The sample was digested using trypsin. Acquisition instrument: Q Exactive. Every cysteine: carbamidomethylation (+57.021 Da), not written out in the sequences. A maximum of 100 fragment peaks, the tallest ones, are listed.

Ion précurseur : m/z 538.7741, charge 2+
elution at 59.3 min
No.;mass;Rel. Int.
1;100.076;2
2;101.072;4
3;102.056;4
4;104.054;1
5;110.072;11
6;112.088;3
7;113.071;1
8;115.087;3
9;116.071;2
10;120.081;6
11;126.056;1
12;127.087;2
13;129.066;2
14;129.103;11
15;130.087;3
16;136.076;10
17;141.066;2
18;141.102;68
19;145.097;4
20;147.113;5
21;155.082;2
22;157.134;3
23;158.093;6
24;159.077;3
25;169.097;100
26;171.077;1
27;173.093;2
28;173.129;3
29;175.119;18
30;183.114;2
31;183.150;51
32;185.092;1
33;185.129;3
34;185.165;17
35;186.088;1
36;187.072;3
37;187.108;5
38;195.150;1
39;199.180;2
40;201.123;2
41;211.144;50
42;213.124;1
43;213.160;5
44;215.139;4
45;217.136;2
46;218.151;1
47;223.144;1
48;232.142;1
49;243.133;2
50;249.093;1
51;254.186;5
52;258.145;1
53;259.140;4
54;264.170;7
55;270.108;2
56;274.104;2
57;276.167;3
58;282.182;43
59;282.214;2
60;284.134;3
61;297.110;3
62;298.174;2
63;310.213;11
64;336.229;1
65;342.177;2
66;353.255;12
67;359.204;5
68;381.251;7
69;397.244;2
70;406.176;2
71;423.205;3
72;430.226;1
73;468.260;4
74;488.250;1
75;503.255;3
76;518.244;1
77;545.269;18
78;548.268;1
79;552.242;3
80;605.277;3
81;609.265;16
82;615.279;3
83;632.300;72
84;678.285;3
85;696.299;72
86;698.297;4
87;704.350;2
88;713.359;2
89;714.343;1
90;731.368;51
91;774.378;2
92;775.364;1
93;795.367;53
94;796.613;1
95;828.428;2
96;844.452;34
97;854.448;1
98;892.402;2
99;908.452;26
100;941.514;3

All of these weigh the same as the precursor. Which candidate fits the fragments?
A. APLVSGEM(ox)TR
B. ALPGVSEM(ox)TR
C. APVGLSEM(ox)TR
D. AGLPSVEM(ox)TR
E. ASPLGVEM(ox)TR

A fits best. Count the b and y ions that match: 12 for A, 9 for B, 7 for C, 6 for D and 6 for E.

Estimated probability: 0.99
Peak assignments:
| m/z | ion |
|---|---|
| 169.097 | b_2 |
| 632.300 | y_6-CH4SO |
| 696.299 | y_6 |
| 141.102 | a_2 |
| 795.367 | y_7 |
| 731.368 | y_7-CH4SO |
| 183.150 | int PL-CO |
| 211.144 | int PL |
| 282.182 | b_3 |
| 844.452 | y_8-CH4SO |
| 908.452 | y_8 |
| 545.269 | y_5-CH4SO |
| 175.119 | y_1 |
| 185.165 | int LV-CO |
| 609.265 | y_5 |
| 353.255 | a_4 |
| 310.213 | int PLV |
| 264.170 | b_3-H2O |
| 381.251 | b_4 |
| 158.093 | y_1-NH3 |
| 213.160 | int LV |
| 359.204 | y_3-CH4SO |
| 254.186 | a_3 |
| 187.108 | int VS |
| 259.140 | y_2-NH3 |
| 102.056 | Imm-E |
| 187.072 | int GE |
| 678.285 | y_6-H2O |
| 276.167 | y_2 |
| 503.255 | y_9^2+ |
| 423.205 | y_3 |
| 112.088 | Imm-R-NH3 |
| 552.242 | y_4 |
| 159.077 | int GE-CO |
| 274.104 | int SGE |
| 397.244 | int PLVS |
| 406.176 | y_3-NH3 |
| 488.250 | y_4-CH4SO |
| 104.054 | Imm-M |